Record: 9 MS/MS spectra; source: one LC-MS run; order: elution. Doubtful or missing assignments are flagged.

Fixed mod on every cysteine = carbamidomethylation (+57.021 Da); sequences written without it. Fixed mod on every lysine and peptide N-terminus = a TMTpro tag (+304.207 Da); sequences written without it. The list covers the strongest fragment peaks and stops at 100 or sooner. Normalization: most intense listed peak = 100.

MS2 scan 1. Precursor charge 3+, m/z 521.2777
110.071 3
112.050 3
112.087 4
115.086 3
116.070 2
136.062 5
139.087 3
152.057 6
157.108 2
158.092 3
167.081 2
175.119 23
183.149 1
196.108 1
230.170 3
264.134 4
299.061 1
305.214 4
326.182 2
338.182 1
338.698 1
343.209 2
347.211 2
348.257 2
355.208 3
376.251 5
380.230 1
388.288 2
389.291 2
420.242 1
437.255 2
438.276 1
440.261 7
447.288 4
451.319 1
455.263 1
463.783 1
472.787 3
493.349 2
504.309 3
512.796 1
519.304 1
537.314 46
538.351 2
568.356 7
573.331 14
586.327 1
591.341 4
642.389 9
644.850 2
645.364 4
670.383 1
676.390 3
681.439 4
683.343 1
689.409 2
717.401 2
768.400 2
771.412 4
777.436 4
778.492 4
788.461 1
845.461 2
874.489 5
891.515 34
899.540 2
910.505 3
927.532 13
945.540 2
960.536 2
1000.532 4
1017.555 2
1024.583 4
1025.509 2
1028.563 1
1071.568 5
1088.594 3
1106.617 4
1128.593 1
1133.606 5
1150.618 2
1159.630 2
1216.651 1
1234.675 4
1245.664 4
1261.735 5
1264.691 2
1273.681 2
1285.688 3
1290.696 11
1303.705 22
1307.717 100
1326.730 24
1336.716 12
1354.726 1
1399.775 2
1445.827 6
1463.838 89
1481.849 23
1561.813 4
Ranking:
1) AAGS(ph)PTRPPPAR	99%
Monoisotopic mass: 1560.8098 Da
Peaks accounted for: [(112.087, "R-NH3 immonium"), (157.108, "y1-H2O"), (158.092, "y1-NH3"), (175.119, "y1"), (305.214, "intact tag"), (326.182, "y3-NH3"), (338.698, "y6-NH3++"), (343.209, "y3"), (347.211, "y6++"), (348.257, "a1"), (355.208, "int(PTR)"), (376.251, "b1"), (437.255, "y8-H2O++"), (440.261, "y4"), (447.288, "b2"), (504.309, "b3"), (512.796, "b8-H3PO4++"), (537.314, "y5"), (573.331, "b4-H3PO4"), (645.364, "b11-H3PO4++"), (670.383, "b5-H3PO4"), (676.390, "y6-NH3"), (777.436, "y7-NH3"), (874.489, "y8-NH3"), (891.515, "y8"), (927.532, "b7-H3PO4"), (960.536, "y9-H3PO4"), (1017.555, "y10-H3PO4"), (1024.583, "b8-H3PO4"), (1025.509, "b7"), (1088.594, "y11-H3PO4"), (1561.813, "precursor")]

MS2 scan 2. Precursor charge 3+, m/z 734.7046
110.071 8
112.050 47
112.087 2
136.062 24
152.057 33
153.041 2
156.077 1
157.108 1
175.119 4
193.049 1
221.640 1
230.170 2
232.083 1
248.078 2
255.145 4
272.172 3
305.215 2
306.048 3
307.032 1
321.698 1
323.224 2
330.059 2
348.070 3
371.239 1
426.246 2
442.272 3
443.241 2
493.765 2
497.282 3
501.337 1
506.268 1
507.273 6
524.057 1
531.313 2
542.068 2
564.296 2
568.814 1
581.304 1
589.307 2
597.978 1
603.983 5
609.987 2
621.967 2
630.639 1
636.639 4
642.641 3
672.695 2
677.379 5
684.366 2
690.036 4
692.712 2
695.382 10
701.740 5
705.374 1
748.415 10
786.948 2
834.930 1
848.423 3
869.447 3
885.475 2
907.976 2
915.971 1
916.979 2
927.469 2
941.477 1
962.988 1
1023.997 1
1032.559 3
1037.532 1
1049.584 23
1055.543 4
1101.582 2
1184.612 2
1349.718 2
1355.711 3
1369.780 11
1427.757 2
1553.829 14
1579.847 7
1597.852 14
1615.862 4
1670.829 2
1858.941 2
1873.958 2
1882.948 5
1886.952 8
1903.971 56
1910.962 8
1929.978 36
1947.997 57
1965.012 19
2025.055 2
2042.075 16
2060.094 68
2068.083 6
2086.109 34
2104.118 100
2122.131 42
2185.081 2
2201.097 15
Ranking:
1) SN(deam)GLAHT(ph)SPTRPTPQPR	75%
2) none of these	25%
Peaks accounted for: [(110.071, "H immonium"), (112.087, "R-NH3 immonium"), (157.108, "y1-H2O"), (175.119, "y1"), (255.145, "y2-NH3"), (272.172, "y2"), (305.215, "intact tag"), (426.246, "y7++"), (443.241, "b6++"), (497.282, "y4"), (507.273, "b2"), (564.296, "b3"), (568.814, "y10++"), (581.304, "y5-NH3"), (677.379, "b4"), (695.382, "y6"), (705.374, "b11-H3PO4++"), (748.415, "b5"), (848.423, "y15++"), (885.475, "b6"), (916.979, "b15-H3PO4++"), (1032.559, "y9-NH3"), (1049.584, "y9"), (1055.543, "b8-H3PO4"), (1427.757, "y13-H3PO4"), (1597.852, "y15-H3PO4")]

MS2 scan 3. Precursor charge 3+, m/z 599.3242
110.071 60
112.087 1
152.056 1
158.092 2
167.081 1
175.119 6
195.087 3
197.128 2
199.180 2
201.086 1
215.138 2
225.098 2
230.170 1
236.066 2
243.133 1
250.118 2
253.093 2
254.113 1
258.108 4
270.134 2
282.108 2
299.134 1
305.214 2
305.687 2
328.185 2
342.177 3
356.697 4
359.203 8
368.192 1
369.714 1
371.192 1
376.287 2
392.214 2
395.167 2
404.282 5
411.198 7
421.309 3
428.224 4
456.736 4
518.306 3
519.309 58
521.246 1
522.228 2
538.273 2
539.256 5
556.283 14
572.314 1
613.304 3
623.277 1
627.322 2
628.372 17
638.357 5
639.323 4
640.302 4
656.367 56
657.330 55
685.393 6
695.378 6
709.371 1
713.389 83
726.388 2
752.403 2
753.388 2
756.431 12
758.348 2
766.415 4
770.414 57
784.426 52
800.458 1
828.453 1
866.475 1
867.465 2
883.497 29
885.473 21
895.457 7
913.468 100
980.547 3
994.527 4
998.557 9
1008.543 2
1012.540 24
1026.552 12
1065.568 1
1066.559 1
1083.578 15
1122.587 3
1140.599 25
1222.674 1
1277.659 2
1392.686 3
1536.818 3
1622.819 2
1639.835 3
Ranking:
1) VDHGAEIITQS(-h2o)PSR	90%
Monoisotopic mass: 1794.9549 Da
Peaks accounted for: [(110.071, "H immonium"), (112.087, "R-NH3 immonium"), (158.092, "y1-NH3"), (167.081, "int(S(-h2o)P)"), (175.119, "y1"), (195.087, "int(HG)"), (197.128, "int(IT-H2O)"), (201.086, "int(AE)"), (215.138, "int(IT)"), (225.098, "int(DH-CO)"), (243.133, "int(EI)"), (253.093, "int(DH)"), (254.113, "int(S(-h2o)PS)"), (258.108, "int(GAE)"), (270.134, "y5-NH3++"), (299.134, "int(TQS(-h2o))"), (305.214, "intact tag"), (342.177, "y3-NH3"), (359.203, "y3"), (371.192, "int(GAEI)"), (376.287, "a1"), (395.167, "int(HGAE)"), (404.282, "b1"), (411.198, "y4-NH3"), (428.224, "y4"), (519.309, "b2"), (538.273, "y5-H2O"), (539.256, "y5-NH3"), (556.283, "y5"), (628.372, "a3"), (638.357, "b3-H2O"), (640.302, "y6-NH3"), (656.367, "b3"), (657.330, "y6"), (685.393, "a4"), (695.378, "b4-H2O"), (713.389, "b4"), (752.403, "y7-H2O"), (753.388, "y7-NH3"), (756.431, "a5"), (766.415, "b5-H2O"), (770.414, "y7"), (784.426, "b5"), (866.475, "y8-NH3"), (883.497, "y8"), (885.473, "a6"), (895.457, "b6-H2O"), (913.468, "b6"), (994.527, "y9-H2O"), (998.557, "a7"), (1008.543, "b7-H2O"), (1012.540, "y9"), (1026.552, "b7"), (1065.568, "y10-H2O"), (1066.559, "y10-NH3"), (1083.578, "y10"), (1122.587, "y11-H2O"), (1140.599, "y11"), (1222.674, "b9-H2O"), (1277.659, "y12"), (1392.686, "y13")]

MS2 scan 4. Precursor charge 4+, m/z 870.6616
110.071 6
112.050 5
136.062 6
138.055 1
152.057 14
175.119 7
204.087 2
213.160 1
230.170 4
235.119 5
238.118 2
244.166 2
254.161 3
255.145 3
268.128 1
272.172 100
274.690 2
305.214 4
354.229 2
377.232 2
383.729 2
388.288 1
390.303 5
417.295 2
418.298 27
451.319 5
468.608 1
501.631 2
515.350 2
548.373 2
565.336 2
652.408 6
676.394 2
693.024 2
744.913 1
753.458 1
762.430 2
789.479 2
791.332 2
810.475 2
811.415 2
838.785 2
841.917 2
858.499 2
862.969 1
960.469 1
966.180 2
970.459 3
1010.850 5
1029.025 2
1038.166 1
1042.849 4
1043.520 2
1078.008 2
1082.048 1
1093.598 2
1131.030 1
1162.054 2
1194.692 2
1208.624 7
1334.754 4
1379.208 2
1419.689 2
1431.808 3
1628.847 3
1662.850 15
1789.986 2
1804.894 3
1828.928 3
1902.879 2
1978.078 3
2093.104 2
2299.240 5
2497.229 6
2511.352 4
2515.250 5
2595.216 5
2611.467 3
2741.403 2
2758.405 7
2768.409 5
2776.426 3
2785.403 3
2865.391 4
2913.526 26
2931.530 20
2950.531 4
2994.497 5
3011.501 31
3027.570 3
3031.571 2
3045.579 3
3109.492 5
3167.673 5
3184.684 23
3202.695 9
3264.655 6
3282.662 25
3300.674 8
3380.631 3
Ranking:
1) LPHTGPADDGATRS(ph)PS(ph)IDS(ph)IQKDPR	80%
2) none of these	20%
Peaks accounted for: [(110.071, "H immonium"), (175.119, "y1"), (254.161, "y2-H2O"), (255.145, "y2-NH3"), (272.172, "y2"), (305.214, "intact tag"), (377.232, "b4++"), (390.303, "a1"), (418.298, "b1"), (515.350, "b2"), (565.336, "y7-H3PO4++"), (652.408, "b3"), (676.394, "int(QKD)"), (753.458, "b4"), (789.479, "int(IQKD)"), (810.475, "b5"), (811.415, "y11-H3PO4++"), (1078.008, "b18-H3PO4++"), (1093.598, "b8"), (1208.624, "b9"), (1662.850, "b14-H3PO4")]

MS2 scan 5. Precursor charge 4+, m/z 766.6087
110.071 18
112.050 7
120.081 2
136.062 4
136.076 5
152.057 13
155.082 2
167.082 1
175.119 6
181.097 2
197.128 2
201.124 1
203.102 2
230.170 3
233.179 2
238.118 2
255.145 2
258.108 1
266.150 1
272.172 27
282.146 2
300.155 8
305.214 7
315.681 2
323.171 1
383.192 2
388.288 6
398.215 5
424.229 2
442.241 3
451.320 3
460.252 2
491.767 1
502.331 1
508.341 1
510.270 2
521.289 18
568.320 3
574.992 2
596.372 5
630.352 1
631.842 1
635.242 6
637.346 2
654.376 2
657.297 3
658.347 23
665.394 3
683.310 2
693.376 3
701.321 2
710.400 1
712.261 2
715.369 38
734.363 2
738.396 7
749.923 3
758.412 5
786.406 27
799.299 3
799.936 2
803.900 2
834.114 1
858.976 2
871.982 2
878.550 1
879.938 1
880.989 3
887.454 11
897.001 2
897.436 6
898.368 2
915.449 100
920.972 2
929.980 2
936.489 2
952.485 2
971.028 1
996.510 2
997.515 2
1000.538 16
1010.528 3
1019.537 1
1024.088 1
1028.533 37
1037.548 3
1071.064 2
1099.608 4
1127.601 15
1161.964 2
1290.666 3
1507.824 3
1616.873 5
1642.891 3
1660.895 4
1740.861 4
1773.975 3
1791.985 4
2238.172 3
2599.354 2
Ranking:
1) TDHGAEIVY(ph)KS(ph)PVVSGDTS(ph)PR	65%
2) TDHGAEIVY(ph)KS(ph)PVVS(ph)GDTSPR	25%
3) TDHGAEIVY(ph)KS(ph)PVVSGDT(ph)SPR	10%
Too few site-determining ions to place the modification firmly.
Peaks accounted for (top candidate): [(110.071, "H immonium"), (136.076, "Y immonium"), (175.119, "y1"), (197.128, "int(PV)"), (255.145, "y2-NH3"), (258.108, "int(GAE)"), (272.172, "y2"), (305.214, "intact tag"), (442.241, "y4-H3PO4"), (521.289, "b2"), (630.352, "a3"), (658.347, "b3"), (701.321, "y7-H3PO4"), (712.261, "y6"), (715.369, "b4"), (758.412, "a5"), (786.406, "b5"), (799.299, "y7"), (887.454, "a6"), (897.436, "b6-H2O"), (898.368, "y8"), (915.449, "b6"), (936.489, "b11-H3PO4++"), (996.510, "y10-H3PO4"), (997.515, "y10-H3PO4 iso1"), (1000.538, "a7"), (1010.528, "b7-H2O"), (1028.533, "b7"), (1099.608, "a8"), (1127.601, "b8")]

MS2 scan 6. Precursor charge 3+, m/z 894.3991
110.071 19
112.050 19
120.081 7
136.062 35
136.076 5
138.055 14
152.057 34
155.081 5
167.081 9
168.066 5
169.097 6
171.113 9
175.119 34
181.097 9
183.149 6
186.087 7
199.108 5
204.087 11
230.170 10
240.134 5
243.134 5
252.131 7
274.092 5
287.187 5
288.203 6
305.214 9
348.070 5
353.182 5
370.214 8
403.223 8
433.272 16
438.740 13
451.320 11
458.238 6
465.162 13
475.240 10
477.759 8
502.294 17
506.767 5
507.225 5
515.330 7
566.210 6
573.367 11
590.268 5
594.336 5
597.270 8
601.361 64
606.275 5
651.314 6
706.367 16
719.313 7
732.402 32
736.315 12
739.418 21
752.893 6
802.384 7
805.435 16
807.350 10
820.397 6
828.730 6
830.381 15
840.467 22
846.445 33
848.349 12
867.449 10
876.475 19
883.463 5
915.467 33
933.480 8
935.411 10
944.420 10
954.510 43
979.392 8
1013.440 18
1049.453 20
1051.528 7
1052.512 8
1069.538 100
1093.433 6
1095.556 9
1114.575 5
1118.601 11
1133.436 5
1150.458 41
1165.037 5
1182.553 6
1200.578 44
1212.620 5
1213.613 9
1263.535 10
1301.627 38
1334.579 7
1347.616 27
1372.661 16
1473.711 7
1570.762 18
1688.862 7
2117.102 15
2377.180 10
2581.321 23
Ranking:
1) QS(ph)VMNS(ph)PTATMN(deam)NTHSNILR	90%
Monoisotopic mass: 2680.1712 Da
Peaks accounted for: [(110.071, "H immonium"), (171.113, "int(PT-CO)"), (175.119, "y1"), (181.097, "int(PT-H2O)"), (199.108, "int(PT)"), (288.203, "y2"), (305.214, "intact tag"), (370.214, "y6++"), (433.272, "b1"), (477.759, "y8++"), (502.294, "b2-H3PO4"), (515.330, "y4"), (601.361, "b3-H3PO4"), (651.314, "y11++"), (732.402, "b4-H3PO4"), (739.418, "y6"), (802.384, "a4"), (820.397, "y15-H3PO4++"), (830.381, "b4"), (840.467, "y7"), (846.445, "b5-H3PO4"), (944.420, "b5"), (954.510, "y8"), (1013.440, "b6-H3PO4"), (1051.528, "y9-H2O"), (1052.512, "y9-NH3"), (1069.538, "y9"), (1200.578, "y10"), (1301.627, "y11"), (1372.661, "y12"), (1473.711, "y13"), (1570.762, "y14")]

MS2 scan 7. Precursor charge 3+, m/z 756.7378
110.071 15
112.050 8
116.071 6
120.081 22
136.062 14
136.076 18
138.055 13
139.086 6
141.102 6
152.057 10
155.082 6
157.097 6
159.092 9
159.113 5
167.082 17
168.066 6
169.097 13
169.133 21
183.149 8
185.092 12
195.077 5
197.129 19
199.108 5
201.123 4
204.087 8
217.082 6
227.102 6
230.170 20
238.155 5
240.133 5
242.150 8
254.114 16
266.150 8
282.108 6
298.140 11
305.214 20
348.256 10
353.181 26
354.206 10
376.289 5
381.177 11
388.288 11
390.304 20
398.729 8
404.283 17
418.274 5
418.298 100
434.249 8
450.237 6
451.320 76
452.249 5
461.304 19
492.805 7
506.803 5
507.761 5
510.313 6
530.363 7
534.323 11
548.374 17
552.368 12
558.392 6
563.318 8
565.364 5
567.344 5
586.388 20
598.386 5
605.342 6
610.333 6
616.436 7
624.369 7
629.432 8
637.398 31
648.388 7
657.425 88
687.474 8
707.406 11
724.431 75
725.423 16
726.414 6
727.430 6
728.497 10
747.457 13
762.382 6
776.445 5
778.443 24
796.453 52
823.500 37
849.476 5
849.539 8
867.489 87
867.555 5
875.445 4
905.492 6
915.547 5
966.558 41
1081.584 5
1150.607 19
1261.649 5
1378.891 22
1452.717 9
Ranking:
1) VYGTAAVN(deam)S(ph)PVVSWK at M+1	90%
Monoisotopic mass: 2266.1896 Da
Peaks accounted for: [(136.076, "Y immonium"), (159.092, "W immonium"), (242.150, "int(AAV)"), (305.214, "intact tag"), (354.206, "y3-NH3++"), (376.289, "a1"), (404.283, "b1"), (451.320, "y1"), (510.313, "y6++"), (567.344, "b2"), (624.369, "b3"), (637.398, "y2"), (707.406, "b4-H2O"), (724.431, "y3"), (778.443, "b5-H2O"), (796.453, "b5"), (823.500, "y4"), (849.476, "b6-H2O"), (867.489, "b6"), (966.558, "b7"), (1081.584, "b8"), (1150.607, "b9-H3PO4")]

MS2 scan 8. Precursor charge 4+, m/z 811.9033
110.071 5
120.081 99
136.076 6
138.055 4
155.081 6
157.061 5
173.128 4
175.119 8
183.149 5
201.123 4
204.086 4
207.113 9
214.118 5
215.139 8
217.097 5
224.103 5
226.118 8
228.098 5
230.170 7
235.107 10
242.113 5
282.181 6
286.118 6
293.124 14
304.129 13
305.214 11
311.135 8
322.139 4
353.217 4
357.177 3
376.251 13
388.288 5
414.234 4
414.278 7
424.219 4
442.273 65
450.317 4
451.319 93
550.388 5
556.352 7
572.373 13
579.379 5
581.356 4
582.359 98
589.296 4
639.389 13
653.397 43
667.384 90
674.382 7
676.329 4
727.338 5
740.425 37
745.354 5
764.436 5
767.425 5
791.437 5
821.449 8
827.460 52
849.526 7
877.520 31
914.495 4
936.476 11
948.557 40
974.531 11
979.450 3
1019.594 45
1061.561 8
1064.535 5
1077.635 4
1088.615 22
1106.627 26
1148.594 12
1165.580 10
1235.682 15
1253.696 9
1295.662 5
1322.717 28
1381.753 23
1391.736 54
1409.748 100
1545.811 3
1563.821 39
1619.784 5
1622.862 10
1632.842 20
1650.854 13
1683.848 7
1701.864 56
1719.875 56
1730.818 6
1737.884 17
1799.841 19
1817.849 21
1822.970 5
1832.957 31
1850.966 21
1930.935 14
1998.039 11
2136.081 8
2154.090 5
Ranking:
1) HPQPLAASFSS(ph)PGSSLFSSFSSAMK at M+1	70%
2) HPQPLAASFS(ph)SPGSSLFSSFSSAMK at M+1	25%
Too few site-determining ions to place the modification firmly.
Peaks accounted for (top candidate): [(110.071, "H immonium"), (120.081, "F immonium"), (155.081, "int(PG)"), (173.128, "int(SL-CO)"), (201.123, "int(SL)"), (207.113, "int(SF-CO)"), (217.097, "int(SF-H2O)"), (224.103, "int(PGS-H2O)"), (226.118, "int(PQ)"), (235.107, "int(SF)"), (242.113, "int(PGS)"), (282.181, "int(PLA)"), (304.129, "int(SFS-H2O)"), (305.214, "intact tag"), (322.139, "int(SFS)"), (353.217, "int(PLAA)"), (414.234, "y5++"), (414.278, "a1"), (442.273, "b1"), (451.319, "y1"), (582.359, "y2"), (589.296, "int(PGSSLF)"), (639.389, "a3"), (653.397, "y3"), (667.384, "b3"), (740.425, "y4"), (745.354, "b11-H2O++"), (764.436, "b4"), (827.460, "y5"), (849.526, "a5"), (877.520, "b5"), (948.557, "b6"), (974.531, "y6"), (1019.594, "b7"), (1061.561, "y7"), (1088.615, "b8-H2O"), (1106.627, "b8"), (1148.594, "y8"), (1235.682, "b9-H2O"), (1253.696, "b9"), (1295.662, "y9"), (1322.717, "b10-H2O"), (1409.748, "b11-H3PO4"), (1563.821, "b13-H3PO4"), (1650.854, "b14-H3PO4"), (1730.818, "b14-H2O"), (1737.884, "b15-H3PO4"), (1817.849, "b15-H2O"), (1850.966, "b16-H3PO4"), (1930.935, "b16-H2O"), (1998.039, "b17-H3PO4")]

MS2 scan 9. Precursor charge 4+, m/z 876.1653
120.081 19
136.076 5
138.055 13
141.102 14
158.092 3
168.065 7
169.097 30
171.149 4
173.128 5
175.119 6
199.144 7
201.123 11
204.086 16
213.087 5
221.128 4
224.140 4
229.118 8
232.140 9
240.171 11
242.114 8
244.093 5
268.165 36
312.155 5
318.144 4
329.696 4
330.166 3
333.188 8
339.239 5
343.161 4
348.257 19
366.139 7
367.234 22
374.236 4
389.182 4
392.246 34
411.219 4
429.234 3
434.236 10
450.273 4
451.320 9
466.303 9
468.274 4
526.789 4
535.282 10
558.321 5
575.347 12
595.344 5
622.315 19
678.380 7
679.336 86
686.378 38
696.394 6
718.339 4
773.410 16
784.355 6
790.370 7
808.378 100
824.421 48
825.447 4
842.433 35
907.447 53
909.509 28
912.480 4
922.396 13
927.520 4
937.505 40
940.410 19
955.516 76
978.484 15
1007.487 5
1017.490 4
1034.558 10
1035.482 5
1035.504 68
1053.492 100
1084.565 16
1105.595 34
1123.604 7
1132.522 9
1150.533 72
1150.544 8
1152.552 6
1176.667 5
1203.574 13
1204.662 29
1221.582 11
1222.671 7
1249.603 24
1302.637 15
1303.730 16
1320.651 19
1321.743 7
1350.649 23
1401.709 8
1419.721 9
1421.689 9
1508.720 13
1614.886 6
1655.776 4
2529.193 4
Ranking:
1) SPS(ph)QSS(ph)LPAVVVETFSATVN(deam)GAVEGSTTTGR	90%
Monoisotopic mass: 3500.6286 Da
Peaks accounted for: [(120.081, "F immonium"), (141.102, "int(PA-CO)"), (158.092, "y1-NH3"), (169.097, "int(PA)"), (171.149, "int(VV-CO)"), (173.128, "int(TV-CO)"), (175.119, "y1"), (199.144, "int(VV)"), (201.123, "int(TV)"), (229.118, "int(VE)"), (232.140, "y2"), (244.093, "int(N(deam)GA)"), (268.165, "int(PAV)"), (312.155, "int(VET-H2O)"), (330.166, "int(VET)"), (333.188, "y3"), (343.161, "int(VN(deam)GA)"), (367.234, "int(PAVV)"), (392.246, "b1"), (429.234, "int(VVET)"), (434.236, "y4"), (466.303, "int(PAVVV)"), (535.282, "y5"), (558.321, "b3-H3PO4"), (595.344, "int(PAVVVE)"), (622.315, "y6"), (679.336, "y7"), (686.378, "b4-H3PO4"), (773.410, "b5-H3PO4"), (784.355, "b4"), (790.370, "y8-H2O"), (808.378, "y8"), (907.447, "y9"), (940.410, "b6-H3PO4"), (978.484, "y10"), (1017.490, "y11-H2O"), (1035.504, "y11"), (1053.492, "b7-H3PO4"), (1132.522, "y12-H2O"), (1150.533, "y12"), (1150.544, "b8-H3PO4"), (1221.582, "b9-H3PO4"), (1249.603, "y13"), (1320.651, "b10-H3PO4"), (1350.649, "y14"), (1419.721, "b11-H3PO4"), (1421.689, "y15"), (1508.720, "y16"), (1655.776, "y17")]

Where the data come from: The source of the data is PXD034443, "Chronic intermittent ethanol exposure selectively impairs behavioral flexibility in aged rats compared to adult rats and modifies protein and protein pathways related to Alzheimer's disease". The sample was sourced from Rattus norvegicus. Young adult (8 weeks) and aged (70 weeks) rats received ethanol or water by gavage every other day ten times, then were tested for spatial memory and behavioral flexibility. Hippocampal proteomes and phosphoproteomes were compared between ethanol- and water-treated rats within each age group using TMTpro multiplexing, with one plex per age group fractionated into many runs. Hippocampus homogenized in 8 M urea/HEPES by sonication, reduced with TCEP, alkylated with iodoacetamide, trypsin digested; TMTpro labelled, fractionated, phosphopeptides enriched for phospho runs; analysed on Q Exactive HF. The sample: material: hippocampus; time: young adult (8 weeks old at start); extract: phosphopeptide enrichment; tmt mix: ethanol gavage and water gavage rats; fraction: 10. Protease used: trypsin. Mass spectrometer: Q Exactive HF.